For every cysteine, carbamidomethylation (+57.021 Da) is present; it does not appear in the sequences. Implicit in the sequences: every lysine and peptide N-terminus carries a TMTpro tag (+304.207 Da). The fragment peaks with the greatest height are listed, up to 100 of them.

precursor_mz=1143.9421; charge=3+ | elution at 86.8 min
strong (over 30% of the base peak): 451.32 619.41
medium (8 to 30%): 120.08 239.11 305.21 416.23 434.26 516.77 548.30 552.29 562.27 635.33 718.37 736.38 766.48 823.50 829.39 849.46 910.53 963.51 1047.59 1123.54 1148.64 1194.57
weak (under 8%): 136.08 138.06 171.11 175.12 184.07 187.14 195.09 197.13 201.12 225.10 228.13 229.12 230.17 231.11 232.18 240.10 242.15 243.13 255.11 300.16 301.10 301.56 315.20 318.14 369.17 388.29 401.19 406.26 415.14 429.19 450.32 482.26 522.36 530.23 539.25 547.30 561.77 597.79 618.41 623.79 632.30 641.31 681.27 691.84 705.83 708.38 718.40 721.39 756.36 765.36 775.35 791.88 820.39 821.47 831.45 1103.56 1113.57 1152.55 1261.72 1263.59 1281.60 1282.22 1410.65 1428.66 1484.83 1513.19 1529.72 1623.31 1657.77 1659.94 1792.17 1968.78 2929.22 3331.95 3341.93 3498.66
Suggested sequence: ENSTLNCASFTAGIVEAVLTHSGFPAK 99%
Mods: only the fixed ones
Chemical formula: C139[13C]14H243N35[15N]4O47S
Bonds covered: 22 of 26
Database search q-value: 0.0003
From protein: Trafficking protein particle complex subunit 5 (Trappc5, B0BNE3)
Species: Rattus norvegicus
Order not shown by the fragments: A12-G13, V15-V18
Matched peaks: y1 = 451.32; y2 = 522.36; y3 = 619.41; y4 = 766.48; y5 = 823.50; y6 = 910.53; y7 = 1047.59; y8 = 1148.64; y9 = 1261.72; y13 = 1659.94; b1 = 434.26; b2 = 548.30; b3 = 635.33; b4 = 736.38; b5 = 849.46; b6 = 963.51; b7 = 1123.54; b8 = 1194.57; b9 = 1281.60; b10 = 1428.66; b11 = 1529.72; b13 = 1657.77; y13-H2O 2+ = 821.47; b4-H2O = 718.37; b5-H2O = 831.45; b9-H2O = 1263.59; b10-H2O = 1410.65; a1 = 406.26; a4 = 708.38; GI internal = 171.11; VE-CO internal = 201.12; HS internal = 225.10; LN internal = 228.13; VE internal = 229.12; TH internal = 239.11; AGI internal = 242.15; VEA internal = 300.16; HSGF internal = 429.19; immonium F = 120.08; intact tag = 305.21

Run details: The sample was taken from Rattus norvegicus. Conditions of this sample: material: whole brain. Digestion of the proteins employed trypsin. Instrument and fragmentation method: Orbitrap Fusion, HCD.